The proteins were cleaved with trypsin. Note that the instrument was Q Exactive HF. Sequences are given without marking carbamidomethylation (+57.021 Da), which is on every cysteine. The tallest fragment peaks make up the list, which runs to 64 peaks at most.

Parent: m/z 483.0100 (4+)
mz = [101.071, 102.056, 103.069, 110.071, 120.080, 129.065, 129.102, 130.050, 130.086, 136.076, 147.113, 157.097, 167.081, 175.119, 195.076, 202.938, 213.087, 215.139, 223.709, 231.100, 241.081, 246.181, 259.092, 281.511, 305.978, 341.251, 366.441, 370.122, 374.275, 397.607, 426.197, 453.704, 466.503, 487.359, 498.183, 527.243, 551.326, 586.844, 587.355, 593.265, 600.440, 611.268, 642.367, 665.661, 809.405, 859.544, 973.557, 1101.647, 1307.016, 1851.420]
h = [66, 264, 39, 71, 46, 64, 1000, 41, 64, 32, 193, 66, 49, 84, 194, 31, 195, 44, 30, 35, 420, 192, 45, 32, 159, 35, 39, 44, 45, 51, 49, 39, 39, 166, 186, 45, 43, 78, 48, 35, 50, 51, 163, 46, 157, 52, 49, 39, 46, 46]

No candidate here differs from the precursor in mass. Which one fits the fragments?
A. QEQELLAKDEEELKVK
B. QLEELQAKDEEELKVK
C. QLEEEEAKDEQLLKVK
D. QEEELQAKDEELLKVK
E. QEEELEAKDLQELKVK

D.

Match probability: 99%
Annotation: y1 at 147.113 | y2 at 246.181 | y3 at 374.275 | y4 at 487.359 | y5 at 600.440 | y8 at 973.557 | y9 at 1101.647 | y9²⁺ at 551.326 | y10²⁺ at 586.844 | y1-H2O at 129.102 | y1-NH3 at 130.086 | y11-NH3²⁺ at 642.367 | b2-NH3 at 241.081 | b3-NH3 at 370.122 | b4-H2O at 498.183 | b5-H2O at 611.268 | b9-H2O²⁺ at 527.243 | a1 at 101.071 | immonium E at 102.056